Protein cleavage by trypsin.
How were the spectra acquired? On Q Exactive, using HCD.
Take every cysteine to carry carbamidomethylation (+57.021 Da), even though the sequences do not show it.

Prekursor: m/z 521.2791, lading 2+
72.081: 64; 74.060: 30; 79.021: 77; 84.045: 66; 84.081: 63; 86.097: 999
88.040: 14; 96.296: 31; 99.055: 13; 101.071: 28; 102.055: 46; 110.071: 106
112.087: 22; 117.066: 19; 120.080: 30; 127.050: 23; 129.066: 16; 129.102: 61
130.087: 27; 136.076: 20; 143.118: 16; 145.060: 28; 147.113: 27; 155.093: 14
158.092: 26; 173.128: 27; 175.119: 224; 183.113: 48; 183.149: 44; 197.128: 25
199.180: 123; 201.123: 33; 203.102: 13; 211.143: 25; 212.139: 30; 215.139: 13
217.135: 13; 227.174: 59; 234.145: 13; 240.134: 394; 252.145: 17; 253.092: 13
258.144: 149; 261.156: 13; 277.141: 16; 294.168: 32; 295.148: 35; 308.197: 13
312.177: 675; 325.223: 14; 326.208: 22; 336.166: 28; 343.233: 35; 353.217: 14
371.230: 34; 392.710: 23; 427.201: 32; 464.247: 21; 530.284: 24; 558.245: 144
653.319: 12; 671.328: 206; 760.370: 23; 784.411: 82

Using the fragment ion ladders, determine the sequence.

The precursor at m/z 521.2791, charge 2+, has a neutral mass of 1040.544 Da.

Take water plus a proton (19.018) as the start and read the y series from the C-terminus:
y1 175.119: +156.101 = R
y2 312.177: +137.058 = H
y3 427.201: +115.024 = D
y4 558.245: +131.044 = M
y5 671.328: +113.083 = L/I
y6 784.411: +113.083 = L/I
Beyond the last y ion, up to the whole peptide (MH+): 257.14 = a gap that fits E + K, or R + T (order open)

From the N-terminus, the b series, with one proton (1.007) as its origin:
b2 145.060: +144.053 = a gap that fits G + S (order open)
b3 258.144: +113.084 = L/I
b4 371.230: +113.086 = L/I

Result: [144.053]LLLMDHR, incomplete where a mass is shown. Leu and Ile weigh the same, so both are written L.

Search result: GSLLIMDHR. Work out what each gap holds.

Gap 144.053 -> GS (144.053)
The peptide's calculated mass is 1040.544 Da.

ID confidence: firm
Marked peaks: 86.097 -> imm L/I; 88.040 -> imm D; 110.071 -> imm H; 112.087 -> imm R-NH3; 117.066 -> a(2); 127.050 -> b(2)-H2O; 145.060 -> b(2); 158.092 -> y(1)-NH3; 173.128 -> internal-SL-CO; 175.119 -> y(1); 183.113 -> internal-SL-H2O; 199.180 -> internal-LL-CO; 201.123 -> internal-SL; 227.174 -> internal-LL; 240.134 -> b(3)-H2O; 253.092 -> internal-DH; 258.144 -> b(3); 294.168 -> y(2)-H2O; 295.148 -> y(2)-NH3; 312.177 -> y(2); 336.166 -> y(5)++; 343.233 -> a(4); 353.217 -> b(4)-H2O; 371.230 -> b(4); 392.710 -> y(6)++; 427.201 -> y(3); 558.245 -> y(4); 653.319 -> y(5)-H2O; 671.328 -> y(5); 784.411 -> y(6)